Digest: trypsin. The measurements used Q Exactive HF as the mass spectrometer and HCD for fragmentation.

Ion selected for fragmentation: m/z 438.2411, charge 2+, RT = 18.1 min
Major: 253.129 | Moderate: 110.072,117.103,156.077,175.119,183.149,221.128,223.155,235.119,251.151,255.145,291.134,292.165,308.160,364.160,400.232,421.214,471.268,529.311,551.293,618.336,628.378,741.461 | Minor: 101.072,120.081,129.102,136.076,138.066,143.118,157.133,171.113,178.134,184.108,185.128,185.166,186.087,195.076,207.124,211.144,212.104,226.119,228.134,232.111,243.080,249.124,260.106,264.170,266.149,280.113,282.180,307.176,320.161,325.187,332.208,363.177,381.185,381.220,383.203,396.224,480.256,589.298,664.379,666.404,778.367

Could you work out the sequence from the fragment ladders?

Neutral mass 874.468 Da (precursor m/z 438.2411, 2+).

y series from the C-terminal end, starting value H2O + H+ (19.018):
y1 156.077: +137.059 = H
y2 253.129: +97.052 = P
y3 381.185: +128.056 = Q
y4 480.256: +99.071 = V
y5 551.293: +71.037 = A
y6 664.379: +113.086 = L/I
From the last y ion to the intact peptide (MH+): 211.10 = perhaps N + P (order unknown)

Beginning at a proton (1.007), read the b ions from the N-terminus:
b2 212.104: +211.097 = perhaps N + P (order unknown)
b3 325.187: +113.083 = L/I
b4 396.224: +71.037 = A

The steps fix <211.097>LAVQPH, where a mass stands for residues that they leave open. L stands for leucine or isoleucine, which have the same mass.

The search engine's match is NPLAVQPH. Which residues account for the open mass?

Gap 211.097 -> NP (211.096)
The whole peptide comes to 874.466 Da, against 874.468 measured.

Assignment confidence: high, 99%
Assigned peaks: 101.07 -> imm Q, 110.07 -> imm H, 138.07 -> y(1)-H2O, 156.08 -> y(1), 184.11 -> a(2), 195.08 -> b(2)-NH3, 212.10 -> b(2), 235.12 -> y(2)-H2O, 253.13 -> y(2), 282.18 -> internal PLA, 307.18 -> b(3)-H2O, 308.16 -> b(3)-NH3, 325.19 -> b(3), 363.18 -> y(3)-H2O, 364.16 -> y(3)-NH3, 381.19 -> y(3), 381.22 -> y(7)^2+, 396.22 -> b(4), 480.26 -> y(4), 551.29 -> y(5), 664.38 -> y(6)